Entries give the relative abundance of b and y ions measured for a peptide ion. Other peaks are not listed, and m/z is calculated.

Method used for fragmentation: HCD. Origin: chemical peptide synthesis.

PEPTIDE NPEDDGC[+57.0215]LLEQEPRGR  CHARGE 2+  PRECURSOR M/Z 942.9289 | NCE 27
175.119 20 y1
212.103 20 b2
232.140 30 y2
485.294 210 y4
571.199 40 b5
628.221 10 b6
629.322 10 y10²⁺
657.833 999 y11²⁺
715.346 450 y12²⁺
742.395 70 y6
772.860 110 y13²⁺
788.252 20 b7
837.381 140 y14²⁺
871.438 20 y7
885.907 80 y15²⁺
901.336 20 b8
984.522 20 y8
1014.420 20 b9
1143.462 40 b10
1314.658 50 y11
1400.563 50 b12
1710.739 20 b15

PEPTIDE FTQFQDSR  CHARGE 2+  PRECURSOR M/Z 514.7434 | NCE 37
175.119 240 y1
249.123 90 b2
262.151 999 y2
377.182 200 b3
505.237 260 y4
652.309 749 b5
780.363 440 y6
881.411 190 y7

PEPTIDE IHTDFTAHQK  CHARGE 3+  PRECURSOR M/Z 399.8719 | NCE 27
147.113 130 y1
206.619 261 y3²⁺
242.137 163 y4²⁺
251.150 999 b2
275.171 348 y2
292.661 119 y5²⁺
352.198 87 b3
358.174 22 b6²⁺
366.195 304 y6²⁺
412.230 706 y3
423.709 109 y7²⁺
462.222 22 b8²⁺
467.225 500 b4
474.233 369 y8²⁺
483.267 825 y4
526.251 54 b9²⁺
542.762 423 y9²⁺
584.315 467 y5
614.293 271 b5
715.341 43 b6
731.383 304 y6
786.378 33 b7
846.410 141 y7
947.458 87 y8

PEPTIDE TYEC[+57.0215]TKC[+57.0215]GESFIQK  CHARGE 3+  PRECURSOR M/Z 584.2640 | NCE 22
147.113 10 y1
265.118 220 b2
394.161 30 b3
472.186 10 b7²⁺
484.729 20 y8²⁺
548.776 20 y9²⁺
565.218 20 b9²⁺
599.300 50 y10²⁺
622.356 40 y5
679.316 200 y11²⁺
743.837 999 y12²⁺
808.420 20 y7
825.369 90 y13²⁺
968.451 20 y8

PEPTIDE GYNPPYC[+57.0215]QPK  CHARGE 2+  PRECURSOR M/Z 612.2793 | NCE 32
147.113 30 y1
221.092 250 b2
244.166 120 y2
335.135 90 b3
372.224 20 y3
396.689 290 y6²⁺
432.188 20 b4
445.215 909 y7²⁺
502.237 20 y8²⁺
532.255 100 y4
695.318 120 y5
792.371 769 y6
889.424 999 y7
1003.467 50 y8

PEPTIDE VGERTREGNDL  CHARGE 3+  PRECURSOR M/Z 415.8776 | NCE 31
132.102 80 y1
157.097 10 b2
247.129 30 y2
350.198 10 b6²⁺
443.230 20 b8²⁺
500.252 220 b9²⁺
545.268 20 y9²⁺
557.765 999 b10²⁺
573.779 280 y10²⁺

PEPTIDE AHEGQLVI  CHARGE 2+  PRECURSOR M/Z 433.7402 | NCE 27
132.102 310 y1
209.103 50 b2
231.170 100 y2
262.117 40 b5²⁺
318.659 50 b6²⁺
338.146 40 b3
395.167 20 b4
523.226 490 b5
636.310 999 b6
735.378 250 b7

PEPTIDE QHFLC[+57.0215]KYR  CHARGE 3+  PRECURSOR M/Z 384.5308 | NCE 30
175.119 380 y1
233.642 20 y3²⁺
266.125 20 b2
313.658 290 y4²⁺
338.182 999 y2
370.200 220 y5²⁺
413.193 70 b3
443.734 190 y6²⁺
466.277 639 y3
512.263 90 y7²⁺
526.277 50 b4
626.308 769 y4
739.392 160 y5
886.460 80 y6

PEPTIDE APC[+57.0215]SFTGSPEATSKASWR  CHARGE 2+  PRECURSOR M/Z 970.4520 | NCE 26
175.119 122 y1
329.128 166 b3
361.198 55 y2
416.160 111 b4
448.230 144 y3
519.267 155 y4
563.228 133 b5
647.362 67 y5
664.276 144 b6
689.341 55 y13²⁺
734.394 133 y6
806.392 78 y15²⁺
808.329 166 b8
835.442 144 y7
886.407 344 y16²⁺
906.479 144 y8
934.933 455 y17²⁺
1034.425 67 b10
1132.575 999 y10
1219.607 311 y11
1276.628 577 y12
1377.676 511 y13
1421.637 55 b14
1492.674 111 b15
1524.744 200 y14
1611.776 111 y15
1771.807 155 y16

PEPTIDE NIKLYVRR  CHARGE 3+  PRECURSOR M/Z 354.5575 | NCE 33
175.119 539 y1
215.648 20 y3²⁺
297.180 90 y4²⁺
331.220 30 y2
353.722 370 y5²⁺
417.769 999 y6²⁺
430.288 50 y3
474.311 220 y7²⁺
593.352 150 y4
706.436 90 y5
834.531 10 y6

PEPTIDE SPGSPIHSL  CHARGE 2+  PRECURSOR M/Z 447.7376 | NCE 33
110.071 549 Imm-H
132.102 80 y1
185.092 460 b2
219.134 260 y2
242.114 450 b3
283.668 70 y5²⁺
329.146 110 b4
338.674 300 b7²⁺
356.193 999 y3
382.190 30 b8²⁺
404.222 699 y8²⁺
426.198 30 b5
469.277 90 y4
539.282 90 b6
566.330 539 y5
653.362 210 y6
676.341 40 b7
710.383 619 y7
807.436 70 y8

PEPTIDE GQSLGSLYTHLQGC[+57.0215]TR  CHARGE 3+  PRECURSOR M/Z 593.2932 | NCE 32
175.119 180 y1
186.087 420 b2
273.119 190 b3
436.214 240 y7²⁺
486.738 170 y8²⁺
493.219 260 y4
568.269 300 y9²⁺
621.277 420 y5
624.811 200 y10²⁺
668.327 250 y11²⁺
696.838 999 y12²⁺
734.361 450 y6
753.380 300 y13²⁺
796.896 629 y14²⁺
871.420 370 y7
972.468 450 y8
1135.531 240 y9
1248.615 50 y10
1392.669 40 y12